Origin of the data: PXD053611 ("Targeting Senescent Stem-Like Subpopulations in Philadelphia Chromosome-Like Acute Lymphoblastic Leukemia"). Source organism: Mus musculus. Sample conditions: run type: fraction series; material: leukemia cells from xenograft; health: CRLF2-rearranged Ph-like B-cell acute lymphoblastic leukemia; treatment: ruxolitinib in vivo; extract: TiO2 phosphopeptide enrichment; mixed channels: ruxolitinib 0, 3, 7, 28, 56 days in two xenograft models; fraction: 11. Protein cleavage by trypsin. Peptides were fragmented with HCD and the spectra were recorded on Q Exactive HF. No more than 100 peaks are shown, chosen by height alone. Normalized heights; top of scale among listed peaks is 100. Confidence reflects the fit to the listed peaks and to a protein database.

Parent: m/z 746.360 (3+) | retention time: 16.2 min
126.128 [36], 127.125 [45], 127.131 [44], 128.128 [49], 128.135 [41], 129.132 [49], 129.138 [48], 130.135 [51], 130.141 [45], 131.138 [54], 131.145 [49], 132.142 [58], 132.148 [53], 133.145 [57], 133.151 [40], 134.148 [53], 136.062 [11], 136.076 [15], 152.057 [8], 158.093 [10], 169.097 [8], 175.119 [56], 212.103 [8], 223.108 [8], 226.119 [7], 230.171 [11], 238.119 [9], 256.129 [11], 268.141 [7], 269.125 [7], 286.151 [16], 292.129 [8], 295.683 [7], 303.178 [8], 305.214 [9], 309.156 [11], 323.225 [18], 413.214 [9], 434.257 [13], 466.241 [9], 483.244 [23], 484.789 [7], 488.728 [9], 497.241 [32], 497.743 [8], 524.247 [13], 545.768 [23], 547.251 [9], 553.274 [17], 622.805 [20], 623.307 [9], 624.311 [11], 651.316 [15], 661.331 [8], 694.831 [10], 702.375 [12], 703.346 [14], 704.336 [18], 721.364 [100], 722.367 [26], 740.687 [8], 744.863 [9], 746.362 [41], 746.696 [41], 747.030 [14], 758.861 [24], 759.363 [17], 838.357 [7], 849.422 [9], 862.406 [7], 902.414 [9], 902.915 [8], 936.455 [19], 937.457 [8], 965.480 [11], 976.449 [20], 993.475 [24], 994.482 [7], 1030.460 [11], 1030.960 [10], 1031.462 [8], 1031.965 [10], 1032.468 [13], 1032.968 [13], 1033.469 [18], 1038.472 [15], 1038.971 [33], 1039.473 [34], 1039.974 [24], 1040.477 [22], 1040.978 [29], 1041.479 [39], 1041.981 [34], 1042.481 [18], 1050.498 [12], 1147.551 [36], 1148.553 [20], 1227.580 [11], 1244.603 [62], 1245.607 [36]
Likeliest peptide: (+304.21)-EREC(+57.02)NPPNSQPASYQR [99%]
Modifications: a TMTpro tag on the N-terminus and carbamidomethylation on C4; Chemical formula: C86[13C]7H146N28[15N]2O32S; Explained intensity: 80%; Order taken from the database: E3-N5
Fragment annotation: 175.119 [y1+] | 303.178 [y2+] | 466.241 [y3+] | 553.274 [y4+] | 624.311 [y5+] | 721.364 [y6+] | 849.422 [y7+] | 936.455 [y8+] | 1050.498 [y9+] | 1147.551 [y10+] | 1244.603 [y11+] | 622.805 [y11++] | 902.414 [y15++] | 434.257 [b1+] | 295.683 [b2++] | 993.475 [b5+] | 497.241 [b5++] | 545.768 [b6++] | 651.316 [b8++] | 694.831 [b9++] | 758.861 [b10++] | 158.093 [y1-NH3+] | 286.151 [y2-NH3+] | 703.346 [y6-H2O+] | 704.336 [y6-NH3+] | 1033.469 [y9-NH3+] | 1227.580 [y11-NH3+] | 702.375 [b3-NH3+] | 862.406 [b4-NH3+] | 976.449 [b5-NH3+] | 488.728 [b5-NH3++] | 965.480 [a5+] | 740.687 [parent-NH3+++] | 746.362 [parent+++] | 169.097 [int PA] | 212.103 [int NP] | 226.119 [int QP] | 238.119 [int PAS-H2O] | 256.129 [int PAS] | 292.129 [int YQ] | 309.156 [int NPP] | 524.247 [int PPNSQ] | 547.251 [int PASYQ] | 136.076 [Imm-Y] | 305.214 [cleaved tag] | 126.128 [reporter ion] | 127.125 [reporter ion] | 127.131 [reporter ion] | 128.128 [reporter ion] | 128.135 [reporter ion] | 129.132 [reporter ion] | 129.138 [reporter ion] | 130.135 [reporter ion] | 130.141 [reporter ion] | 131.138 [reporter ion] | 131.145 [reporter ion] | 132.142 [reporter ion] | 132.148 [reporter ion] | 133.145 [reporter ion] | 133.151 [reporter ion] | 134.148 [reporter ion] | 497.743 [b5++ iso1] | 623.307 [y11++ iso1] | 722.367 [y6+ iso1] | 746.696 [parent+++ iso1] | 747.030 [parent+++ iso2] | 759.363 [b10++ iso1] | 902.915 [y15++ iso1] | 937.457 [y8+ iso1] | 994.482 [b5+ iso1] | 1148.553 [y10+ iso1] | 1245.607 [y11+ iso1]